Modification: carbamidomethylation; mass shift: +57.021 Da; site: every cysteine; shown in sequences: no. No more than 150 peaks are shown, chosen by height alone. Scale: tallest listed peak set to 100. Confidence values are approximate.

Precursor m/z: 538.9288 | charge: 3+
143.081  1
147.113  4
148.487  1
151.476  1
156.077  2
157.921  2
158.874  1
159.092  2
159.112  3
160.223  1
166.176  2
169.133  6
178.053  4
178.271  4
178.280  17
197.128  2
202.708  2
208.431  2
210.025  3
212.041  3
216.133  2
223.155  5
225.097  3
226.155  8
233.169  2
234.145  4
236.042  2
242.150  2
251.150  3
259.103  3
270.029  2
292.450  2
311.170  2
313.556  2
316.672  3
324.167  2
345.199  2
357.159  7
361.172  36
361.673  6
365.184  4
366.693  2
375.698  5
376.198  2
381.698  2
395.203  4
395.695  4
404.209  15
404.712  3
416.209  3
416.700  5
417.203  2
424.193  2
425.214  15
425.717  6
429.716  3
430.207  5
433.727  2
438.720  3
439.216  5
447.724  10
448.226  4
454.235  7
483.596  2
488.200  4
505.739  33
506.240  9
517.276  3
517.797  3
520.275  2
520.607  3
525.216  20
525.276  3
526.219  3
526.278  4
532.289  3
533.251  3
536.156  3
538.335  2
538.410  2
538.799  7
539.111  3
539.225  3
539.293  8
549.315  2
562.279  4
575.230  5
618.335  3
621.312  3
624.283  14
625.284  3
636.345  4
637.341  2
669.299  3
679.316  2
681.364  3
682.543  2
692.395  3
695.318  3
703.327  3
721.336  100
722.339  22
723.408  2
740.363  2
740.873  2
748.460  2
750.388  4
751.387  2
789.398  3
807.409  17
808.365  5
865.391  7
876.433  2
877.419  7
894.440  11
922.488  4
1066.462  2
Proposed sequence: KPHSVSNGSPVCMSK, 99%
Calculated monoisotopic mass: 1613.7654 Da; Error: -0.5 ppm; Matched intensity: 62%; Cleavages seen: 11 of 14; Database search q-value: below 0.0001; From protein: Afadin- and alpha-actinin-binding protein (SSX2IP, Q9Y2D8); Position in protein: 518-532; Protein's organism: Homo sapiens; Precursor neutral mass: 1613.765 Da
What each peak is: 147.113 y1, 234.145 y2, 365.184 y3, 525.216 y4, 624.283 y5, 721.336 y6, 361.172 y6²⁺, 808.365 y7, 865.391 y8, 1066.462 y10, 695.318 y13²⁺, 226.155 b2, 549.315 b5, 636.345 b6, 750.388 b7, 375.698 b7²⁺, 807.409 b8, 404.209 b8²⁺, 894.440 b9, 447.724 b9²⁺, 216.133 y2-H2O, 703.327 y6-H2O, 424.193 y8-H2O²⁺, 345.199 b3-H2O, 532.289 b5-NH3, 618.335 b6-H2O, 366.693 b7-H2O²⁺, 789.398 b8-H2O, 395.203 b8-H2O²⁺, 395.695 b8-NH3²⁺, 876.433 b9-H2O, 877.419 b9-NH3, 438.720 b9-H2O²⁺, 439.216 b9-NH3²⁺, 533.251 precursor-NH3³⁺, 169.133 int(PV-CO), 197.128 int(PV), 225.097 int(HS), 259.103 int(SNG), 324.167 int(HSV), 357.159 int(PVC), 488.200 int(PVCM), 575.230 int(PVCMS), 361.673 y6²⁺ iso1, 376.198 b7²⁺ iso1, 404.712 b8²⁺ iso1, 448.226 b9²⁺ iso1, 526.219 y4 iso1, 625.284 y5 iso1, 722.339 y6 iso1, 751.387 b7 iso1

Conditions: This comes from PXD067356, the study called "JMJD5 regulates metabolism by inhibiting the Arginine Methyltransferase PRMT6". Species in the dataset: Homo sapiens and Mus musculus. Conditions of this sample: genotype: JMJD5 catalytically dead mutant. The enzyme used for digestion was trypsin. Instrument: Orbitrap Fusion Lumos (fragmentation by HCD).